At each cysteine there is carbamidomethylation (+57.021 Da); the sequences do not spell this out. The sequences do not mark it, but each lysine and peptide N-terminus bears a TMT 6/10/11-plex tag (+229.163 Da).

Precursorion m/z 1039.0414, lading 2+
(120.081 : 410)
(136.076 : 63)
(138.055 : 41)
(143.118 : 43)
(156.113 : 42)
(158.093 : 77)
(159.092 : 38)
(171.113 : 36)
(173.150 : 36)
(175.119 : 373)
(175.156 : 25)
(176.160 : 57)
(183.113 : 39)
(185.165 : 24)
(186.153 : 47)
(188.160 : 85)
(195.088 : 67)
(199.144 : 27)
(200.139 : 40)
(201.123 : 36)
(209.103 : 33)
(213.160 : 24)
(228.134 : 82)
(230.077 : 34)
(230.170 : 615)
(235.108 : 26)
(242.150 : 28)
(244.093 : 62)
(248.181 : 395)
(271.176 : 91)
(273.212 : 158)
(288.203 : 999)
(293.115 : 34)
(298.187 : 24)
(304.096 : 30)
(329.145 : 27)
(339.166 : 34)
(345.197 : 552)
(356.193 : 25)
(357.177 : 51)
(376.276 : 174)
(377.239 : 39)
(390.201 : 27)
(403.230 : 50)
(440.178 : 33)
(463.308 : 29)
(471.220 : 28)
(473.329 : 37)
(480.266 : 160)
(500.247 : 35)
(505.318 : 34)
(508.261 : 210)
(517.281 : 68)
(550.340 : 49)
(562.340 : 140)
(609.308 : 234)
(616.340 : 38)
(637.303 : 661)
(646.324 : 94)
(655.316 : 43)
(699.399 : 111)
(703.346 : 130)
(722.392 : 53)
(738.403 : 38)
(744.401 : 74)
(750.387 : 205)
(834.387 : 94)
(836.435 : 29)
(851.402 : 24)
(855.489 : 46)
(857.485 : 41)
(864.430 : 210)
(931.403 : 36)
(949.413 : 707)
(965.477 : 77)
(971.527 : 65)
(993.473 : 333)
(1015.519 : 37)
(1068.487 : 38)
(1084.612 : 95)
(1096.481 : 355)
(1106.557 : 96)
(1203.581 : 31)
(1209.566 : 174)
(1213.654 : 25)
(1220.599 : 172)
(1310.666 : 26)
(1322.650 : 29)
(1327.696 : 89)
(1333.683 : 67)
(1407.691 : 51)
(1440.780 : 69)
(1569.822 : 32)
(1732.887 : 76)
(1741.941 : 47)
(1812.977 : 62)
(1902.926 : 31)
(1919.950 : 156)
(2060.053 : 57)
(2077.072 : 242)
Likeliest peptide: DYEINELNIQVNDLR
How sure: 99%
Modifications: only the fixed ones | Chemical formula: C87[13C]4H146N23[15N]O31 | Backbone bonds with an ion: 13 of 14 | Order taken from the database: V11-N12
Assigned peaks:
mz,ion
288.203,y2
637.303,b3
230.170,whole tag
345.197,b1
175.119,y1
993.473,b6
2077.072,p
609.308,a3
864.430,b5
508.261,b2
750.387,b4
1220.599,b8
480.266,a2
1106.557,b7
1084.612,y9
271.176,y2-NH3
1327.696,y11
228.134,internal IN
965.477,a6
158.093,y1-NH3
1732.887,y14
744.401,y6
1440.780,y12
1333.683,b9
971.527,y8
136.076,imm Y
244.093,internal NE
722.392,a4
357.177,internal EIN
403.230,y3
857.485,y7
200.139,internal IN-CO
616.340,y5
500.247,y4-NH3
339.166,internal EIN-H2O
230.077,internal ND
293.115,internal YE
1569.822,y13
1203.581,b8-NH3
836.435,a5
471.220,internal NELN
242.150,internal IQ
329.145,internal VND
1310.666,y11-NH3
1213.654,y10
356.193,internal NIQ

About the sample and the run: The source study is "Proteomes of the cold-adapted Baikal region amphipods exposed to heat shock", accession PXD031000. The sample: organism: Eulimnogammarus cyaneus; material: whole body; mixed conditions: heat shock (24.6 °C, 24 h), control 6 °C before and after exposition, pooled reference. Protein cleavage by trypsin. Tandem mass spectra were obtained on Q Exactive. Note that fragments of known charge are reported as if singly charged.